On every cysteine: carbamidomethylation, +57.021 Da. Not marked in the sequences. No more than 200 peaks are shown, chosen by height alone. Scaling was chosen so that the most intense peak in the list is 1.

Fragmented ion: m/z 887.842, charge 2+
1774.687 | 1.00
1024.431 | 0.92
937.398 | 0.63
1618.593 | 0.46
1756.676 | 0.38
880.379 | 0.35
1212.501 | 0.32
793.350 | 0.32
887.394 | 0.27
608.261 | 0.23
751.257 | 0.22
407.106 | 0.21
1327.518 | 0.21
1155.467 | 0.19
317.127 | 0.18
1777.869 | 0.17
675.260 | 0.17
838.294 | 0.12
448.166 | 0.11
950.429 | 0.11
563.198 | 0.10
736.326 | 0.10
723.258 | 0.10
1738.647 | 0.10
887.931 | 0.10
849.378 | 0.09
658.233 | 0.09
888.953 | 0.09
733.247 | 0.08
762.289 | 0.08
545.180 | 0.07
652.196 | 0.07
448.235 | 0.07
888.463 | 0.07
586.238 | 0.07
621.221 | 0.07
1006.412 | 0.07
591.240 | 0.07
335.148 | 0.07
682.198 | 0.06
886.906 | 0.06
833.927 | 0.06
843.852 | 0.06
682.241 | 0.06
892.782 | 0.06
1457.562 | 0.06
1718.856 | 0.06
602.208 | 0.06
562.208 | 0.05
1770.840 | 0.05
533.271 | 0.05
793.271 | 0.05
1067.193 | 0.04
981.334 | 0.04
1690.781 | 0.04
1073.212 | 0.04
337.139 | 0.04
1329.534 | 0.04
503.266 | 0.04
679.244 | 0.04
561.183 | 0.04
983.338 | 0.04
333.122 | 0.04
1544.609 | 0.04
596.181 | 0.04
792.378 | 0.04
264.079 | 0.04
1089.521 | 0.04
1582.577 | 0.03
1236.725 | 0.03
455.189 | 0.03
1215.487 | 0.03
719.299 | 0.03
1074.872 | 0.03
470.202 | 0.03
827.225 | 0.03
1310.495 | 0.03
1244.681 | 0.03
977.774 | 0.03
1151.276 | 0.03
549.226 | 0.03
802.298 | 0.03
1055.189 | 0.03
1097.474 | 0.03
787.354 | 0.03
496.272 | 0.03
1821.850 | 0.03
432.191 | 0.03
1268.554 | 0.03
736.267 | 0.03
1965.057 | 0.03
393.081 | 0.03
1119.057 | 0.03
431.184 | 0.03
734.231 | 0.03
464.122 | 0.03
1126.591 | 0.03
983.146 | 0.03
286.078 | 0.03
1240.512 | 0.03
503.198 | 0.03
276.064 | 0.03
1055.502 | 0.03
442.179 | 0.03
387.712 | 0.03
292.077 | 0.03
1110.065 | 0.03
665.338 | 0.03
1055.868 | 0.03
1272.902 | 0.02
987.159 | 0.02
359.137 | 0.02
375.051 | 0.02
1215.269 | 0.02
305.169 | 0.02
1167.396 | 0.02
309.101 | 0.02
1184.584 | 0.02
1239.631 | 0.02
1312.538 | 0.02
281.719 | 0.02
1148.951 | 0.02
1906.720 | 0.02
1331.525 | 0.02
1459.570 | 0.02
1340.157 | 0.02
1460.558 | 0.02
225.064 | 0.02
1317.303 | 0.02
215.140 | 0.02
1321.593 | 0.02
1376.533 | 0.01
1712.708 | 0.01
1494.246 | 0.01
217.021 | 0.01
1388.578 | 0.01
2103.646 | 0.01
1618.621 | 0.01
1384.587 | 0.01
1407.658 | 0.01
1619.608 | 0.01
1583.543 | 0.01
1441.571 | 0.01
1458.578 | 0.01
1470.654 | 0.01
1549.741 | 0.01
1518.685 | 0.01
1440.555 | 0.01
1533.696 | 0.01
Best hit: GVCMDGMSGSGQCLCR
ID confidence: confident, 99%
Modifications: only the fixed ones
Monoisotopic mass: 1773.6725 Da
Share of listed intensity explained: 58%
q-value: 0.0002
Protein: Stabilin-1 (STAB1, Q9NY15)
Position in protein: 1983-1998
Residues the ladder does not order: G1-V2, C15-R16
Ions assigned: 1774.687 = precursor | 1024.431 = y9 | 937.398 = y8 | 1618.593 = y14 | 880.379 = y7 | 1212.501 = y11 | 793.350 = y6 | 608.261 = y4 | 751.257 = b7 | 407.106 = int(CMD) | 1327.518 = y12 | 1155.467 = y10 | 317.127 = b3 | 838.294 = b8 | 448.166 = b4 | 563.198 = b5 | 736.326 = y5 | 723.258 = a7 | 733.247 = b7-H2O | 545.180 = b5-H2O | 448.235 = y3 | 1006.412 = y9-H2O | 591.240 = y4-NH3 | 335.148 = y2 | 602.208 = b6-H2O | 562.208 = int(QCLC) | 333.122 = int(GMSG) | 1582.577 = b15-H2O | 719.299 = y5-NH3 | 1310.495 = y12-NH3 | 292.077 = int(CM) | 1619.608 = y14 iso1 | 1583.543 = b15-NH3 | 1440.555 = b14

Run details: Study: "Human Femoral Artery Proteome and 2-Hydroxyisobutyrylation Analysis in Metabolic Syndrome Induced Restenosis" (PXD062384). Species of origin: Homo sapiens. The protein sample was treated with trypsin for digestion. Instrument of acquisition: timsTOF Pro. Processing: isotope clusters collapsed and converted to charge 1; other peaks left as measured.